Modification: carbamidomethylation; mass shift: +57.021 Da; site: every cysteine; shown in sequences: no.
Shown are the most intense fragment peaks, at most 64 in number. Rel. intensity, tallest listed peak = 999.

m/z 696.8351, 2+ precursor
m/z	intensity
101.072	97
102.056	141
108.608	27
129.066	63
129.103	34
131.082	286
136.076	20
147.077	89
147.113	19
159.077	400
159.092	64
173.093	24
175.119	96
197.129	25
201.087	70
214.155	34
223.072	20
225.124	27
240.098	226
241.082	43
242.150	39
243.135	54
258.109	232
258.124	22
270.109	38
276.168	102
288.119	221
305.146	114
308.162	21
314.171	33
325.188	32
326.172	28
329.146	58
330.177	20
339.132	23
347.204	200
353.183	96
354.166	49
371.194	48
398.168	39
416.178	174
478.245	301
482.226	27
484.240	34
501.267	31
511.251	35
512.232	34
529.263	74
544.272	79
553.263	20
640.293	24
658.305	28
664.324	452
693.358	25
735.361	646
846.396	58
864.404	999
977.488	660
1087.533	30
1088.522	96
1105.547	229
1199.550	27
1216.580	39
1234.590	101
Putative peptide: SAEQLEAWMATR
Estimated confidence: almost certain
Other contenders: none in contention
Modified residues: none
Formula: C59H93N17O20S
Monoisotopic mass: 1391.6503 Da
Precursor mass error: +3.8 ppm
Bond coverage: 10 of 11
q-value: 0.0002
Measured neutral mass: 1391.656 Da
Fragment annotation: immonium Q at 101.072 | immonium E at 102.056 | a2 at 131.082 | b2 at 159.077 | immonium W at 159.092 | int AT at 173.093 | y1 at 175.119 | int AE at 201.087 | int QL-CO at 214.155 | int LE-H2O at 225.124 | int EQ-H2O at 240.098 | int QL at 242.150 | int LE at 243.135 | int EQ at 258.109 | int AW at 258.124 | b3-H2O at 270.109 | y2 at 276.168 | b3 at 288.119 | int LEA at 314.171 | int AEQ at 329.146 | y3-NH3 at 330.177 | y3 at 347.204 | int EQL-H2O at 353.183 | int EQL at 371.194 | b4-H2O at 398.168 | b4 at 416.178 | y4 at 478.245 | a5 at 501.267 | b5-H2O at 511.251 | b5-NH3 at 512.232 | b5 at 529.263 | y9-H2O^2+ at 544.272 | b6-H2O at 640.293 | b6 at 658.305 | y5 at 664.324 | y6 at 735.361 | y7-H2O at 846.396 | y7 at 864.404 | y8 at 977.488 | y9-H2O at 1087.533 | y9-NH3 at 1088.522 | y9 at 1105.547 | y10-H2O at 1216.580 | y10 at 1234.590

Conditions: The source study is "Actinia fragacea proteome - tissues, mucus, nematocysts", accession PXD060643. The sample analysed here came from Actinia fragacea. The sample: extract: SDT buffer protein extract, trypsin digest. The protease used was trypsin. Fragmentation was carried out by HCD, with Q Exactive HF as the instrument.